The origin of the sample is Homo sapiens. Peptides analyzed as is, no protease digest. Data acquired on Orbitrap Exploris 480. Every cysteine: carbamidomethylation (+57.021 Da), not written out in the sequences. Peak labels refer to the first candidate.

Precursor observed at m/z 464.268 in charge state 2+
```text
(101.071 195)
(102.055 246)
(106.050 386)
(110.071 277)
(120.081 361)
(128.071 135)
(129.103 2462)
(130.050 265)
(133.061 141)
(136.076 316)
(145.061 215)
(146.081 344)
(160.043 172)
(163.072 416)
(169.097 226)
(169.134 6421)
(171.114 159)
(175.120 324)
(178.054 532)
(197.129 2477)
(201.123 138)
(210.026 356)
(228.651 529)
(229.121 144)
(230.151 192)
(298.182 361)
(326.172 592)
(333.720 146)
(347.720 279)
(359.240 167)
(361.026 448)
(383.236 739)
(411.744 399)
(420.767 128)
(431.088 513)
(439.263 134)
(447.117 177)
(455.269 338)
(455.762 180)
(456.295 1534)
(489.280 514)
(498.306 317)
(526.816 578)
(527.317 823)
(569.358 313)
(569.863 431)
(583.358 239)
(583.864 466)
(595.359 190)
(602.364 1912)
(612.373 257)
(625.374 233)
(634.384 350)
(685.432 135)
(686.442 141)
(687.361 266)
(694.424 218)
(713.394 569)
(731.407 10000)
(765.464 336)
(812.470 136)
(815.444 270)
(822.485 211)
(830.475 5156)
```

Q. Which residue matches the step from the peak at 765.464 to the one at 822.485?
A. Gap: 57.021 | Match: glycine (G) | Residue mass: 57.021

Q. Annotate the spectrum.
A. 106.050 is y1 +S, 163.072 is y2 +G, 731.407 is y7, 830.475 is y8 +V, 197.129 is b2 +PV, 595.359 is b5 +LRE, 298.182 is b5^2+, 765.464 is b7 +GL, 383.236 is b7^2+, 822.485 is b8 +G, 411.744 is b8^2+, 145.061 is y2-H2O, 713.394 is y7-H2O, 812.470 is y8-H2O, 169.134 is a2, 171.114 is internal GL, 498.306 is internal VLRE, 102.055 is imm E

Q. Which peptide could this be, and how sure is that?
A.
1) PVLREGLGS (95%)

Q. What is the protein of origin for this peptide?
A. Cytokine receptor common subunit beta (CSF2RB, P32927), residues 291 to 299.

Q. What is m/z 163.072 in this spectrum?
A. m/z 163.072 = y2; the last 2 residues (GS), charge 1+.

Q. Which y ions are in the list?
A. y1, y2, y7 and y8.

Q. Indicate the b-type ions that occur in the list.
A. b2, b5, b7 and b8.